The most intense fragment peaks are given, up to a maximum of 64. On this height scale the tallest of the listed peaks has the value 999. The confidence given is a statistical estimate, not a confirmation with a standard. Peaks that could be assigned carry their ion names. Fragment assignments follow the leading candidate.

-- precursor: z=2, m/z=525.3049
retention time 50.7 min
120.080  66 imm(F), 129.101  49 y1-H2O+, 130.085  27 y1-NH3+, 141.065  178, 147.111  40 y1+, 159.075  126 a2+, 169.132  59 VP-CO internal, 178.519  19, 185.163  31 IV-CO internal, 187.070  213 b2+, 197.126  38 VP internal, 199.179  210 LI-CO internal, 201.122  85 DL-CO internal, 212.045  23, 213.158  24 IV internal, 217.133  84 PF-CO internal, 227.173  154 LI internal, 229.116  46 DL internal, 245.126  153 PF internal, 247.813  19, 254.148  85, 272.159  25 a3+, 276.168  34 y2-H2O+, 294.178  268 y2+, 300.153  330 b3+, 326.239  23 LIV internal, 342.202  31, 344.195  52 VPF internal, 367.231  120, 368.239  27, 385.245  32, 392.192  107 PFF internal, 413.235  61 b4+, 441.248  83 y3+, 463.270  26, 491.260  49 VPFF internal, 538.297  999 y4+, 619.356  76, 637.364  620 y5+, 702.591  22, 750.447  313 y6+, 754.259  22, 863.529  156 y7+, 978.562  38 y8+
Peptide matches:
- ADLIVPFFK	0.99
PTMs: none; Error: -0.4 ppm; Explained intensity: 87%; Backbone bonds with an ion: 8 of 8; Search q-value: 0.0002; Observed mass: 1048.595 Da

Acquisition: The peptides come from proteins digested with trypsin. Note that the data were acquired on Orbitrap Exploris 480 with HCD fragmentation.